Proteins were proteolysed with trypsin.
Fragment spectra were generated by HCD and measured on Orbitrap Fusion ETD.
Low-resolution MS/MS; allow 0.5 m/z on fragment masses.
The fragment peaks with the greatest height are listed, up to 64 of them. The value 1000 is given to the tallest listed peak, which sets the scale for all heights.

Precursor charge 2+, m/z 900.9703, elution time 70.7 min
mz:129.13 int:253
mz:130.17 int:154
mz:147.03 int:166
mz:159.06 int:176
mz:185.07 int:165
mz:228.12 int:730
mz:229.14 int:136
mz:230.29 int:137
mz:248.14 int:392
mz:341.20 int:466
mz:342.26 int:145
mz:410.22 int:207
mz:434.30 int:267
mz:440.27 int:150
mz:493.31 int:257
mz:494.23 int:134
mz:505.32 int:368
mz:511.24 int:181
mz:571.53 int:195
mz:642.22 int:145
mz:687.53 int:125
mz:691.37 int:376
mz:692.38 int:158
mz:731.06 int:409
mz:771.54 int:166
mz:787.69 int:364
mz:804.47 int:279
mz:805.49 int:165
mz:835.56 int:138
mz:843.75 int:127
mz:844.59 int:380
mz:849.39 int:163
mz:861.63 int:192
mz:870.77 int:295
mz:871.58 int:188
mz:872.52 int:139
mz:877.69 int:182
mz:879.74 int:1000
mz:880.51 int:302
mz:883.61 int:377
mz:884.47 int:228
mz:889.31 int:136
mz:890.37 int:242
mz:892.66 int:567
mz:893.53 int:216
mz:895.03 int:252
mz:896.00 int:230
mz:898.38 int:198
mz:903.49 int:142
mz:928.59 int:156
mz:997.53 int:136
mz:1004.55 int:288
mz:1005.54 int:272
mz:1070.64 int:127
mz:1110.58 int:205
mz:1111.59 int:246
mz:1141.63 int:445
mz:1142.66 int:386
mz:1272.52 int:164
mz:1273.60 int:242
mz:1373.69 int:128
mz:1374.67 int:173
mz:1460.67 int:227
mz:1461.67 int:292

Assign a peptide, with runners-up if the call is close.
[+43.0058]-ALLSTMHTVLWAGETK - 0.85

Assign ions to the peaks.
m/z 129.13: y1-H2O+
m/z 147.03: y1+
m/z 159.06: immonium W
m/z 228.12: b2+
m/z 248.14: y2+
m/z 341.20: b3+
m/z 410.22: b4-H2O+
m/z 434.30: y4+
m/z 505.32: y5+
m/z 511.24: b5-H2O+
m/z 571.53: y10++
m/z 687.53: y12++
m/z 691.37: y6+
m/z 692.38: y6+ 13C
m/z 731.06: y13++
m/z 787.69: y14++
m/z 804.47: y7+
m/z 805.49: y7+ 13C
m/z 898.38: b8+
m/z 903.49: y8+
m/z 997.53: b9+
m/z 1004.55: y9+
m/z 1110.58: b10+
m/z 1141.63: y10+
m/z 1142.66: y10+ 13C
m/z 1272.52: y11+
m/z 1373.69: y12+
m/z 1460.67: y13+

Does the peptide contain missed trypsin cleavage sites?
No missed cleavages.

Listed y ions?
y1, y2, y4, y5, y6, y7, y8, y9, y10, y11, y12, y13 and y14.